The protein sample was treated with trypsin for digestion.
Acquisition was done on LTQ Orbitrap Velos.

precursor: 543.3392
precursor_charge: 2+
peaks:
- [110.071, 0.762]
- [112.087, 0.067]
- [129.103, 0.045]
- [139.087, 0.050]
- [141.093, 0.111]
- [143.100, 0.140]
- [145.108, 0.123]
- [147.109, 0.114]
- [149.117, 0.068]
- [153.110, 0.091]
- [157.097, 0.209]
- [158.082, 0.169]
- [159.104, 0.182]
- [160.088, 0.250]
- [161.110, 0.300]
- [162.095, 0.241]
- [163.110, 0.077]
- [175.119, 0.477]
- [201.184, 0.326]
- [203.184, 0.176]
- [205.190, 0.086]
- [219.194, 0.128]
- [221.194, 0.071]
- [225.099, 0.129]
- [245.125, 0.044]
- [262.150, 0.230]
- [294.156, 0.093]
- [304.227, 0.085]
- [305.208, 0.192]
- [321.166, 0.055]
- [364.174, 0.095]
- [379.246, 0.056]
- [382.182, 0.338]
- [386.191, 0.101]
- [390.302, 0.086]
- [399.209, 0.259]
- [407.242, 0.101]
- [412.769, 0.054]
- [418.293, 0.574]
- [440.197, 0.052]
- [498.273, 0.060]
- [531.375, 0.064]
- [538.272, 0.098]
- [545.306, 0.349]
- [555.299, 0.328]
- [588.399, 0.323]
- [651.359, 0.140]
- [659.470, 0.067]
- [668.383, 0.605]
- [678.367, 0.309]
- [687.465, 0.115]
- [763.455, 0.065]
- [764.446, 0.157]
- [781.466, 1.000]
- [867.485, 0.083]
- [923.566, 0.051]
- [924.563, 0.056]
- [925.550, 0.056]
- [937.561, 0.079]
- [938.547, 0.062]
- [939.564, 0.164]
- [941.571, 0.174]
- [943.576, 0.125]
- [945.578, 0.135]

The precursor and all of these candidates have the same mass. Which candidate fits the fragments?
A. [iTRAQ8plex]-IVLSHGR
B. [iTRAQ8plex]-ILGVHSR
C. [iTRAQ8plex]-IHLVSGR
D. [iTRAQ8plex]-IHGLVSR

[iTRAQ8plex]-ILGVHSR, labeled B. Series b and y, matched ions: 3 for A, 11 for B, 3 for C and 5 for D.

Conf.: 0.98
Peak identities:
y1	175.119
y2	262.150
y3	399.209
y4	498.273
y5	555.299
y6	668.383
b1	418.293
b2	531.375
b3	588.399
b4	687.465
b5^2	412.769
y2-NH3	245.125
y3-NH3	382.182
y5-NH3	538.272
y6-NH3	651.359
a1	390.302
a4	659.470
internal-GVH	294.156
internal-LGVH	407.242
imm. H	110.071
imm. R-NH3	112.087